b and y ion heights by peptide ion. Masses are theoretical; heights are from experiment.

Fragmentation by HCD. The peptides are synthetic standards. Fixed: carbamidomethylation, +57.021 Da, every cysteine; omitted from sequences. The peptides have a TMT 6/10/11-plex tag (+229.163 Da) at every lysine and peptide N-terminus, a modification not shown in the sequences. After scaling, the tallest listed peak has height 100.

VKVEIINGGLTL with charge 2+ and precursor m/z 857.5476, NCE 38
132.102;3 y1
233.150;18 y2
329.239;6 b1
570.891;34 b6²⁺
627.913;32 b7²⁺
656.424;35 b8²⁺
684.934;100 b9²⁺
686.497;8 b2
741.476;17 b10²⁺
785.565;4 b3
792.000;6 b11²⁺
914.608;18 b4
1027.692;15 b5
1140.776;7 b6
1254.819;5 b7
1311.840;2 b8
1368.861;7 b9
1481.946;1 b10

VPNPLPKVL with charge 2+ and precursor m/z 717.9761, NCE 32
231.170;1 y2
329.239;100 b1
343.244;1 y4²⁺
426.291;1 b2
448.313;4 y6²⁺
505.334;1 y7²⁺
540.334;8 b3
553.860;10 y8²⁺
602.895;6 b7²⁺
652.429;12 b8²⁺
685.481;38 y4
750.471;8 b5
798.565;2 y5
895.618;17 y6
1009.661;2 y7
1106.714;53 y8

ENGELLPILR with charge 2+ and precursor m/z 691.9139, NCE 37
175.119;77 y1
288.203;8 y2
359.213;28 b1
401.287;2 y3
473.256;10 b2
498.340;26 y4
530.277;7 b3
611.424;8 y5
659.320;59 b4
724.508;23 y6
772.404;89 b5
853.551;4 y7
885.488;100 b6
910.572;15 y8
982.541;9 b7
1024.615;36 y9
1095.625;18 b8
1208.709;15 b9